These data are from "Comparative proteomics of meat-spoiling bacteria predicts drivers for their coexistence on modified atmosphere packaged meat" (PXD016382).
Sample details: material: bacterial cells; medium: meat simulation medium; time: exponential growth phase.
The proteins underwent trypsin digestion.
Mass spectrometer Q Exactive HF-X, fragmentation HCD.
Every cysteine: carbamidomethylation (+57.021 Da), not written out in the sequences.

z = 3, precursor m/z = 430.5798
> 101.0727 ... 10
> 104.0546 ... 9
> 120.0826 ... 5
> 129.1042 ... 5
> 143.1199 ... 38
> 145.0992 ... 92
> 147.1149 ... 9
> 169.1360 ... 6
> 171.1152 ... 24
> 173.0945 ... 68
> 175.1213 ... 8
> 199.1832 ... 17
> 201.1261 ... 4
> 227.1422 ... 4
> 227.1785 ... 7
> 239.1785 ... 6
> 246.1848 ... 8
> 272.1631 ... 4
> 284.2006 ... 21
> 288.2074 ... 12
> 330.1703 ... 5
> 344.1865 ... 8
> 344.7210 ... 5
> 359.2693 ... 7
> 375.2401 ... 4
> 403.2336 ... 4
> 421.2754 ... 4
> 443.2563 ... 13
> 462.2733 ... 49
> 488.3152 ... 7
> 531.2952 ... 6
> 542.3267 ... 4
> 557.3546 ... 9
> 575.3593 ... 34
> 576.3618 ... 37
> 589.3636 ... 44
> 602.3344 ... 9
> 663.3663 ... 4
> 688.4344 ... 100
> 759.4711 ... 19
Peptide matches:
* KMLLAMAQDLR (90%)
Modifications: none
Molecular formula: C55H100N16O15S2
Matched intensity: 9%
Bonds covered: 6 of 10
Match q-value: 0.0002
Neutral mass: 1288.718 Da
Order not shown by the fragments: K1-A5
Identified fragments:
mz,ion
101.0727,imm(Q)
104.0546,imm(M)
175.1213,y(1)
288.2074,y(2)
403.2336,y(3)
531.2952,y(4)
557.3546,b(5)
602.3344,y(5)